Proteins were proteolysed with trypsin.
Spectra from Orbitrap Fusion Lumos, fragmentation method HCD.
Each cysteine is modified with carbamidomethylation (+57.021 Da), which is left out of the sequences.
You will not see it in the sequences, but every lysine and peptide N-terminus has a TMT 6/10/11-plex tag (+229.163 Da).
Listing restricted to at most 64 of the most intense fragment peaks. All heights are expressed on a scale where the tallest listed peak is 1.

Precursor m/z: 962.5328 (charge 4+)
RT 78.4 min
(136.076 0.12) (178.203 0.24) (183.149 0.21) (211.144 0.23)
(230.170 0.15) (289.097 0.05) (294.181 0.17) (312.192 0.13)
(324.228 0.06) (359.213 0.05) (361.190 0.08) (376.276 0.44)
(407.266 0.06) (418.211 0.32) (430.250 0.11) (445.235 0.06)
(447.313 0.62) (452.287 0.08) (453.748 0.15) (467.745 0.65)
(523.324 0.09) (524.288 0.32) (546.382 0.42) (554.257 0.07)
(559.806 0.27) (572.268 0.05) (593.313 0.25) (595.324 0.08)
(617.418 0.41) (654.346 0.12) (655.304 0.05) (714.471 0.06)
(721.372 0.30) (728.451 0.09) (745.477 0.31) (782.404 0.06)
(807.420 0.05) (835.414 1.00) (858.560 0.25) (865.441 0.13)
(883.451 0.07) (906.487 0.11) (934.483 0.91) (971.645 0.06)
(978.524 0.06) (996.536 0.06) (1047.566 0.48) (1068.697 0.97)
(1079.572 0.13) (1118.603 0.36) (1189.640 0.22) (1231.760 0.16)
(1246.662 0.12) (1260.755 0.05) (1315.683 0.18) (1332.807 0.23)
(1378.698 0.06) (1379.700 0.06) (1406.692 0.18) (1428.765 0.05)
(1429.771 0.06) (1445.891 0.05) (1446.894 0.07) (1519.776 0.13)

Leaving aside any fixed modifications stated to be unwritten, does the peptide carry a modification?
No reportable modification.

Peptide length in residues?
32 amino acid residues.

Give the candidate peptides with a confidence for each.
EAYQNVLAAGCIPLTLGGDQTITYPILQAVAK
Confidence in the match: 99%

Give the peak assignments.
Y immonium at 136.076, internal IP-CO at 183.149, internal IP at 211.144, cleaved tag at 230.170, internal AGC at 289.097, internal PLT-H2O at 294.181, internal PLT at 312.192, internal IPL at 324.228, b1+ at 359.213, y1+ at 376.276, b2+ at 430.250, y2+ at 447.313, internal PILQ at 452.287, internal PILQA at 523.324, y3+ at 546.382, b3+ at 593.313, y4+ at 617.418, b4+ at 721.372, y5-NH3+ at 728.451, y5+ at 745.477, a5+ at 807.420, b5+ at 835.414, y6+ at 858.560, a6+ at 906.487, b6+ at 934.483, y7+ at 971.645, b7+ at 1047.566, y8+ at 1068.697, b8+ at 1118.603, b9+ at 1189.640, y9+ at 1231.760, b10+ at 1246.662, y10+ at 1332.807, a11+ at 1378.698, a11+ M+1 at 1379.700, b11+ at 1406.692, y11+ at 1445.891, y11+ M+1 at 1446.894, b12+ at 1519.776

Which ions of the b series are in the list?
b1, b2, b3, b4, b5, b6, b7, b8, b9, b10, b11 and b12.

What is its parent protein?
Guanidino acid hydrolase, mitochondrial (Agmat, A2AS89), residues 149 to 180.

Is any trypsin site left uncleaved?
Missed sites: 0.